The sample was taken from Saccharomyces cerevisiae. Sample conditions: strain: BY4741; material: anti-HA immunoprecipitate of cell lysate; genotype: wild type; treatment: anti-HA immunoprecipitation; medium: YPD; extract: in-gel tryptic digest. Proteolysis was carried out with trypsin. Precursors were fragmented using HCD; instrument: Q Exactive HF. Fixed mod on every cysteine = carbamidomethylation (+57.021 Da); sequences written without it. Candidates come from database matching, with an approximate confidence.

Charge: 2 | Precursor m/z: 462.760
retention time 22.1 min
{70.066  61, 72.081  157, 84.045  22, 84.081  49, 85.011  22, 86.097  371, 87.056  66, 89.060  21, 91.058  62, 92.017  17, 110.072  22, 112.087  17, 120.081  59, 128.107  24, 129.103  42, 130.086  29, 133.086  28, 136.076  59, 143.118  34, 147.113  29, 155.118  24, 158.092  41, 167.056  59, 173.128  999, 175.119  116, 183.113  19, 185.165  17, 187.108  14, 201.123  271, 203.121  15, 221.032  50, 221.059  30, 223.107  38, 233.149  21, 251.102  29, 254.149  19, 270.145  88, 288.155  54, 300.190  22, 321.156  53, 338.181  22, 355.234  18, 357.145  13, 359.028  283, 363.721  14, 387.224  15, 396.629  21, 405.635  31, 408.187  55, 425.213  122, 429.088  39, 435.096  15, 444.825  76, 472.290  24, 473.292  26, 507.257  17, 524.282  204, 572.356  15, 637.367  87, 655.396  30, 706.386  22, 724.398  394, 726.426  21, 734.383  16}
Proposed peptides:
- SLSLVSYR (almost certain)
Modified residues: none
Chemical formula: C41H69N11O13
Monoisotopic mass: 923.5076 Da
Intensity explained: 69%
Bond coverage: 6 of 7
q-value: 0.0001
Source protein: Mannan polymerase complexes subunit MNN9 (MNN9, P39107)
Protein positions: 2-9
Fragment annotation:
a2	173.13
y6	724.40
L/I immonium	86.10
b2	201.12
y4	524.28
V immonium	72.08
y3	425.21
y1	175.12
b3-H2O	270.15
y5	637.37
Y immonium	136.08
y3-NH3	408.19
b3	288.16
y2-NH3	321.16
y1-NH3	158.09
int(SY-CO)	223.11
int(SY)	251.10
y6-H2O	706.39
y2	338.18
int(SLV)	300.19
b2-H2O	183.11
y4-NH3	507.26
R-NH3 immonium	112.09
int(SLVS)	387.22
int(VS)	187.11